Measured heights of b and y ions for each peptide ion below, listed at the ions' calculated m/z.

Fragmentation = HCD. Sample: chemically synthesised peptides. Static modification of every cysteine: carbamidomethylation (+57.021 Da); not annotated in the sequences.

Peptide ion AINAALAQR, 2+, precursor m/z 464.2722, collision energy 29
BEGIN PEAKS
175.12; 6 "y1"
185.13; 25 "b2"
299.17; 18 "b3"
303.18; 4 "y2"
370.21; 9 "b4"
372.21; 1 "y7²⁺"
374.21; 22 "y3"
441.25; 4 "b5"
487.30; 34 "y4"
554.33; 17 "b6"
558.34; 51 "y5"
629.37; 32 "y6"
743.42; 100 "y7"
END PEAKS

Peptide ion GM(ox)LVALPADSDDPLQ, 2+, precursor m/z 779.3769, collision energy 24
BEGIN PEAKS
147.08; 28 "y1"
205.06; 5 "b2"
260.16; 3 "y2"
318.15; 13 "b3"
357.21; 19 "y3"
417.22; 10 "b4"
472.24; 4 "y4"
488.25; 16 "b5"
601.34; 56 "b6"
674.30; 4 "y6"
769.43; 2 "b8"
789.33; 3 "y7"
860.36; 2 "y8"
884.45; 2 "b9"
957.42; 100 "y9"
1070.50; 10 "y10"
1141.54; 9 "y11"
1201.54; 7 "b12"
1240.61; 1 "y12"
1298.59; 2 "b13"
1411.68; 12 "b14"
END PEAKS

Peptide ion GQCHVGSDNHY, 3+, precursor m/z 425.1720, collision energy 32
BEGIN PEAKS
182.08; 18 "y1"
186.09; 30 "b2"
318.12; 13 "y5²⁺"
319.14; 59 "y2"
433.18; 31 "y3"
464.70; 16 "y8²⁺"
544.71; 19 "y9²⁺"
548.21; 19 "y4"
635.24; 25 "y5"
692.26; 100 "y6"
791.33; 48 "y7"
928.39; 3 "y8"
END PEAKS

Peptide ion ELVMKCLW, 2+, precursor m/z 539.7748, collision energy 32
BEGIN PEAKS
205.10; 100 "y1"
243.13; 67 "b2"
318.18; 15 "y2"
342.20; 13 "b3"
478.21; 22 "y3"
606.31; 74 "y4"
737.35; 87 "y5"
761.37; 13 "b6"
836.42; 48 "y6"
874.45; 9 "b7"
END PEAKS

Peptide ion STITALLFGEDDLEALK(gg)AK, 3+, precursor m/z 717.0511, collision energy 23
BEGIN PEAKS
147.11; 3 "y1"
189.09; 37 "b2"
218.15; 10 "y2"
302.17; 8 "b3"
387.23; 1 "y6²⁺"
403.22; 18 "b4"
443.77; 2 "y7²⁺"
460.29; 16 "y3"
474.26; 12 "b5"
501.28; 1 "y8²⁺"
558.80; 3 "y9²⁺"
573.37; 11 "y4"
587.34; 14 "b6"
623.32; 5 "y10²⁺"
644.41; 16 "y5"
651.83; 33 "y11²⁺"
700.42; 10 "b7"
725.36; 66 "y12²⁺"
773.45; 15 "y6"
781.91; 56 "y13²⁺"
838.45; 57 "y14²⁺"
847.49; 5 "b8"
873.97; 52 "y15²⁺"
886.54; 4 "y7"
924.49; 100 "y16²⁺"
981.03; 54 "y17²⁺"
1001.56; 3 "y8"
1116.59; 4 "y9"
1245.63; 3 "y10"
1263.61; 2 "b12"
1302.65; 7 "y11"
1449.72; 4 "y12"
END PEAKS

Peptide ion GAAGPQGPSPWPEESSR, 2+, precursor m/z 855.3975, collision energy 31
BEGIN PEAKS
129.07; 3 "b2"
175.12; 5 "y1"
200.10; 3 "b3"
257.12; 8 "b4"
262.15; 4 "y2"
349.18; 14 "y3"
354.18; 9 "b5"
478.23; 11 "y4"
482.24; 11 "b6"
494.23; 8 "y8²⁺"
539.26; 14 "b7"
586.27; 3 "y10²⁺"
607.27; 6 "y5"
614.78; 4 "y11²⁺"
636.31; 2 "b8"
678.81; 3 "y12²⁺"
704.32; 100 "y6"
723.34; 6 "b9"
727.34; 59 "y13²⁺"
755.85; 31 "y14²⁺"
791.37; 8 "y15²⁺"
820.39; 1 "b10"
890.40; 9 "y7"
987.45; 61 "y8"
1006.47; 11 "b11"
1074.49; 10 "y9"
1171.54; 78 "y10"
1228.56; 77 "y11"
1356.62; 5 "y12"
1361.61; 1 "b14"
1453.67; 6 "y13"
1510.69; 2 "y14"
END PEAKS

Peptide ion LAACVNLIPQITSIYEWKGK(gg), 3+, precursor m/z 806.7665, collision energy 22
BEGIN PEAKS
185.13; 12 "b2"
256.17; 7 "b3"
261.16; 3 "y1"
318.18; 11 "y2"
416.20; 8 "b4"
446.27; 9 "y3"
462.73; 6 "y6²⁺"
515.26; 11 "b5"
519.27; 3 "y7²⁺"
562.79; 4 "y8²⁺"
613.31; 8 "y9²⁺"
629.31; 6 "b6"
632.35; 21 "y4"
669.86; 3 "y10²⁺"
733.89; 1 "y11²⁺"
742.39; 20 "b7"
761.39; 21 "y5"
782.41; 100 "y12²⁺"
838.95; 23 "y13²⁺"
855.48; 53 "b8"
895.50; 9 "y14²⁺"
924.46; 59 "y6"
952.53; 28 "b9"
1002.05; 19 "y16²⁺"
1037.54; 8 "y7"
1080.59; 7 "b10"
1082.07; 9 "y17²⁺"
1117.59; 14 "y18²⁺"
1124.57; 12 "y8"
1153.10; 2 "y19²⁺"
1193.67; 3 "b11"
1225.62; 11 "y9"
1294.72; 2 "b12"
1338.71; 2 "y10"
1381.75; 2 "b13"
1563.82; 8 "y12"
END PEAKS

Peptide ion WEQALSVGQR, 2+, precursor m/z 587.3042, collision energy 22
BEGIN PEAKS
175.12; 6 "y1"
303.18; 4 "y2"
316.13; 76 "b2"
360.20; 40 "y3"
429.74; 26 "y8²⁺"
444.19; 34 "b3"
459.27; 23 "y4"
494.26; 4 "y9²⁺"
515.22; 26 "b4"
546.30; 83 "y5"
628.31; 27 "b5"
659.38; 50 "y6"
715.34; 6 "b6"
730.42; 59 "y7"
814.41; 4 "b7"
858.48; 100 "y8"
871.43; 1 "b8"
987.52; 16 "y9"
999.49; 2 "b9"
END PEAKS

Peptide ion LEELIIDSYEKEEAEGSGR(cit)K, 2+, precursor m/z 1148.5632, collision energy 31
BEGIN PEAKS
147.11; 11 "y1"
243.13; 54 "b2"
361.22; 5 "y3"
372.18; 100 "b3"
485.26; 94 "b4"
505.27; 16 "y5"
598.34; 51 "b5"
705.35; 5 "y7"
711.43; 5 "b6"
826.46; 11 "b7"
834.40; 9 "y8"
849.89; 12 "y15²⁺"
906.44; 4 "y16²⁺"
962.98; 4 "y17²⁺"
1027.50; 3 "y18²⁺"
1091.53; 5 "y10"
1383.64; 3 "y12"
1470.67; 6 "y13"
1585.70; 14 "y14"
1698.78; 5 "y15"
END PEAKS